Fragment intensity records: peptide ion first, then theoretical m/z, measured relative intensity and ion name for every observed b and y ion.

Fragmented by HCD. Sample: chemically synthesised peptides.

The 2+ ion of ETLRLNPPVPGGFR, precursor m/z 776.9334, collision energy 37
826.457=100% [y8]
175.119=51% [y1]
533.283=44% [y5]
727.410=43% [b6]
712.412=40% [y13^2+]
940.500=33% [y9]
1020.584=33% [b9]
1053.584=30% [y10]
729.404=26% [y7]
500.283=26% [b4]
413.732=17% [y8^2+]
231.098=11% [b2]
322.187=6% [y2]
412.735=5% [b7^2+]
824.462=4% [b7]
632.352=4% [y6]
661.888=4% [y12^2+]
1231.679=4% [b12]

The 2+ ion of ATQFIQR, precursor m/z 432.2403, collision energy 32
563.330=100% [y4]
691.389=64% [y5]
416.262=41% [y3]
303.178=38% [y2]
175.119=33% [y1]
173.092=18% [b2]
792.436=4% [y6]
301.151=3% [b3]
448.219=2% [b4]
346.198=1% [y5^2+]
396.722=1% [y6^2+]
282.169=1% [y4^2+]
561.303=1% [b5]

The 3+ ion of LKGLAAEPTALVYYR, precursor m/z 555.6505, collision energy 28
600.314=100% [y4]
501.246=97% [y3]
713.398=50% [y5]
491.771=46% [y8^2+]
683.409=39% [b7]
784.435=34% [y6]
952.546=31% [b10]
982.536=17% [y8]
885.483=14% [y7]
338.182=14% [y2]
1065.630=13% [b11]
554.366=13% [b6]
881.509=11% [b9]
476.777=9% [b10^2+]
242.186=9% [b2]
300.661=7% [y4^2+]
533.319=7% [b11^2+]
175.119=6% [y1]
483.329=5% [b5]
357.203=4% [y5^2+]
390.734=4% [b8^2+]
342.208=3% [b7^2+]
441.258=3% [b9^2+]
412.292=3% [b4]
251.126=1% [y3^2+]
582.853=1% [b12^2+]
776.430=1% [y14^2+]
392.721=1% [y6^2+]
299.208=1% [b3]
1164.699=1% [b12]
664.385=1% [b13^2+]

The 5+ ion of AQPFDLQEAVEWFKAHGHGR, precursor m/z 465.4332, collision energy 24
612.805=100% [y10^2+]
548.283=77% [y9^2+]
200.103=45% [b2]
465.574=45% [y12^3+]
662.339=43% [y11^2+]
455.244=39% [y8^2+]
559.251=25% [b5]
508.588=25% [y13^3+]
441.895=24% [y11^3+]
697.857=21% [y12^2+]
426.221=17% [y4]
381.710=14% [y7^2+]
672.335=13% [b6]
563.280=13% [y5]
408.872=12% [y10^3+]
634.317=12% [y6]
762.379=12% [y13^2+]
365.858=9% [y9^3+]
282.143=8% [y5^2+]
551.274=5% [y14^3+]
317.662=5% [y6^2+]
444.224=5% [b4]
213.614=4% [y4^2+]
909.480=3% [y8]
800.394=3% [b7]
232.140=3% [y2]
369.199=3% [y3]
627.311=3% [y16^3+]
676.334=2% [y17^3+]
297.156=2% [b3]
588.969=2% [y15^3+]
826.408=2% [y14^2+]

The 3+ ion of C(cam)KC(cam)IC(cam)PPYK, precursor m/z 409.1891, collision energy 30
504.282=100% [y4]
407.229=51% [y3]
449.164=43% [b3]
147.113=20% [y1]
562.248=20% [b4]
289.133=11% [b2]
252.644=8% [y4^2+]
664.312=6% [y5]

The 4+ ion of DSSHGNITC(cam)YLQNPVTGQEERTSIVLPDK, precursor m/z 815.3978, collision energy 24
884.976=100% [y16^2+]
941.997=54% [y17^2+]
1006.026=30% [y18^2+]
816.413=23% [y21^3+]
359.193=21% [y3]
1135.447=20% [b10]
786.915=20% [y14^2+]
568.227=19% [b10^2+]
972.384=14% [b9]
590.320=13% [y16^3+]
745.820=12% [b13^2+]
1248.531=12% [b11]
624.769=12% [b11^2+]
736.391=11% [y13^2+]
711.306=10% [b7]
1062.568=10% [y19^2+]
628.334=7% [y17^3+]
836.449=7% [y15^2+]
812.353=6% [b8]
1144.100=6% [y20^2+]
688.799=5% [b12^2+]
472.277=5% [y4]
763.069=5% [y20^3+]
794.346=4% [b14^2+]
1376.590=4% [b12]
990.498=3% [y26^3+]
643.851=3% [y11^2+]
1490.633=3% [b13]
406.680=3% [b8^2+]
1224.115=2% [y21^2+]
514.809=2% [y9^2+]

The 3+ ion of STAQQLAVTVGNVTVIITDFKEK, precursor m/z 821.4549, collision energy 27
917.520=100% [y17^2+]
974.062=66% [y18^2+]
882.001=64% [y16^2+]
832.467=54% [y15^2+]
1193.678=35% [y10]
1038.091=32% [y19^2+]
993.562=30% [y8]
629.325=22% [b6]
700.362=21% [b7]
732.409=19% [y13^2+]
767.393=19% [y6]
781.943=19% [y14^2+]
880.477=18% [y7]
516.241=16% [b5]
388.183=15% [b4]
1092.630=14% [y9]
1463.810=14% [y13]
147.113=9% [y1]
1102.120=8% [y20^2+]
1137.639=7% [y21^2+]
799.431=7% [b8]
189.087=6% [b2]
597.342=5% [y10^2+]
260.124=4% [b3]

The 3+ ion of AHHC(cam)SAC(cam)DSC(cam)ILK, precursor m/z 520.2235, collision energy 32
620.344=100% [y5]
895.401=94% [y7]
735.371=83% [y6]
147.113=74% [y1]
297.116=65% [b5^2+]
260.197=56% [y2]
664.262=53% [b6]
346.162=39% [b3]
593.225=35% [b5]
373.281=30% [y3]
412.650=27% [b7^2+]
506.193=26% [b4]

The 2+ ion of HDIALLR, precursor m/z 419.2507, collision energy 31
700.435=100% [y6]
585.408=71% [y5]
253.093=55% [b2]
175.119=27% [y1]
472.324=25% [y4]
550.298=9% [b5]
437.214=9% [b4]
366.177=7% [b3]
288.203=4% [y2]
401.287=4% [y3]
663.382=3% [b6]

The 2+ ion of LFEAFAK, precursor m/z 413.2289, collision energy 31
565.298=100% [y5]
712.366=93% [y6]
436.255=38% [y4]
365.218=28% [y3]
218.150=27% [y2]
147.113=24% [y1]
261.160=18% [b2]
356.687=4% [y6^2+]